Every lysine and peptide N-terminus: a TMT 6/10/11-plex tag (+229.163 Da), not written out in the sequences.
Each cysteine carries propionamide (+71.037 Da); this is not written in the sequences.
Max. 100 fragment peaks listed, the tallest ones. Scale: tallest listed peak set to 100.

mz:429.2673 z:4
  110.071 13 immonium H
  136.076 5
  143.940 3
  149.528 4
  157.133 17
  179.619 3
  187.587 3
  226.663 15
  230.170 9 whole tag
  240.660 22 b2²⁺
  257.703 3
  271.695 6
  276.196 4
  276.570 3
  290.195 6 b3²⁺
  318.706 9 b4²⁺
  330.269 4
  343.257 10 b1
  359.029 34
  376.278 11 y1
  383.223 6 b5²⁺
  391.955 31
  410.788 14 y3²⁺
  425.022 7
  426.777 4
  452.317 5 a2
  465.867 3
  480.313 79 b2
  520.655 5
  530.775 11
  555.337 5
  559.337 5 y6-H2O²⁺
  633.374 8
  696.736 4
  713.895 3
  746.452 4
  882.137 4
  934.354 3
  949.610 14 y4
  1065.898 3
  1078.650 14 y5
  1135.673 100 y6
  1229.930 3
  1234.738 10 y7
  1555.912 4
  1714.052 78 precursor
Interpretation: LHVGEESKK
Certainty: confident, 99%
Other candidates: none
Mods: only the fixed ones
Elemental formula: C68[13C]12H135N16[15N]3O21
Monoisotopic mass: 1713.0394 Da
Mass error: +0.4 ppm
Share of listed intensity explained: 66%
Cleavages seen: 7 of 8
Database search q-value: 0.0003
From protein: Phosphatidylinositol 5-phosphate 4-kinase type-2 beta (Pip4k2b, Q80XI4)
Taxon: Mus musculus
Order taken from the database: S7-K8

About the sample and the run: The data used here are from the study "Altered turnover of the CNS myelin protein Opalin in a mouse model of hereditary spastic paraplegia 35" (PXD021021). Derived from Mus musculus. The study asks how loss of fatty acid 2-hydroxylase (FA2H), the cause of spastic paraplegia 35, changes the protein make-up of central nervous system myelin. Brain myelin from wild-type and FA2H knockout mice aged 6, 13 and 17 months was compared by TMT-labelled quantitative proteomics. Recorded for this sample: material: brain myelin; mixed conditions: wild type and FA2H knockout at 6, 13 and 17 months. The peptides result from digestion with trypsin. MS instrument: LTQ Orbitrap Velos. The software merged each recognised isotope cluster into one peak at charge 1.